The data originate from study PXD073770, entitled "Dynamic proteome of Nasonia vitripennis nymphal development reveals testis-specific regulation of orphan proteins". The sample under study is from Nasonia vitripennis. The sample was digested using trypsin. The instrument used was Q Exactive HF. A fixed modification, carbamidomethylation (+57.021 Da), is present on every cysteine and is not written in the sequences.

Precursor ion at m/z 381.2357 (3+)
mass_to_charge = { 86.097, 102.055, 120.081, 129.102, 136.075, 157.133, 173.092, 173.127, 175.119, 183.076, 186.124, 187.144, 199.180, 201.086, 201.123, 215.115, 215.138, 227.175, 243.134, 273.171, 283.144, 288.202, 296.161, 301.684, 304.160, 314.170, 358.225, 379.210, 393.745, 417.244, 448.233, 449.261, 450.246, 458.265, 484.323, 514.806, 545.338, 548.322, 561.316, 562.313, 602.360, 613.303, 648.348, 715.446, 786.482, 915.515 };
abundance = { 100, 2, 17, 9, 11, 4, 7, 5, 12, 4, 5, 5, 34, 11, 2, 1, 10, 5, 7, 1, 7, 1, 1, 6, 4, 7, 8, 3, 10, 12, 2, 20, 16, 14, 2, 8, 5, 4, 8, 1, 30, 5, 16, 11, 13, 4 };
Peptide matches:
* LIEALGKLER, high
Calculated monoisotopic mass: 1140.6867 Da; Bonds covered: 9 of 9; Order not fixed by the main ion series: none
Matched peaks:
86.097 → imm(L/I)
102.055 → imm(E)
173.092 → internal EA-CO
175.119 → y1
183.076 → internal EA-H2O
186.124 → internal GK
199.180 → a2
201.086 → internal EA
215.138 → internal IE-CO
227.175 → b2
243.134 → internal IE
273.171 → y4++
296.161 → internal IEA-H2O
301.684 → y5++
304.160 → y2
314.170 → internal IEA
358.225 → y6++
393.745 → y7++
417.244 → y3
449.261 → y8-H2O++
458.265 → y8++
514.806 → y9++
545.338 → y4
602.360 → y5
715.446 → y6
786.482 → y7
915.515 → y8